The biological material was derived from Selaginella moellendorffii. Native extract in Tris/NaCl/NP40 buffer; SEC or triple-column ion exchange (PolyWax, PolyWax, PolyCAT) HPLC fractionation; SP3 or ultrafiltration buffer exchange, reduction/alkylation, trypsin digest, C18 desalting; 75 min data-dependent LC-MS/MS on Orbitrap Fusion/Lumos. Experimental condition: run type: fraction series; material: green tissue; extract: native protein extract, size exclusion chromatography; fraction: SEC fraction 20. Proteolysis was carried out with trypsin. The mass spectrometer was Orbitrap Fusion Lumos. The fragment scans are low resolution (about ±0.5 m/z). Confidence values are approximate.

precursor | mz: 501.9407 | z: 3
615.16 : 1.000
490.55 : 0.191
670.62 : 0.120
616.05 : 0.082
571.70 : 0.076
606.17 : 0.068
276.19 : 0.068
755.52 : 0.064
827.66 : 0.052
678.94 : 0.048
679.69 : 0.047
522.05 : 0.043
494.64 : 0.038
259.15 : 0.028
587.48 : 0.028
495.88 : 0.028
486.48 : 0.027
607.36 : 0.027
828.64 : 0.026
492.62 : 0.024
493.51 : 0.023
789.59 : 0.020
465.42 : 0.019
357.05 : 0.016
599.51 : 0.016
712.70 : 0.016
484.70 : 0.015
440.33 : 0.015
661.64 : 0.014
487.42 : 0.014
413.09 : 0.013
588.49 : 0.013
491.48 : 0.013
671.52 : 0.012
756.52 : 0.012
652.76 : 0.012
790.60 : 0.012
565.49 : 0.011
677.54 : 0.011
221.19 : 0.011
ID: FQSVITQLFQHR, probability 0.99
Formula: C69H106N20O18; Monoisotopic mass: 1502.7994 Da; Precursor mass error: +0.6 ppm; Matched intensity: 55%; Backbone bonds with an ion: 5 of 11
Fragment annotation:
259.15	b2-NH3
276.19	b2
522.05	y8 2+
571.70	y9 2+
587.48	y4
588.49	y4 M+1
615.16	y10 2+
678.94	y11 2+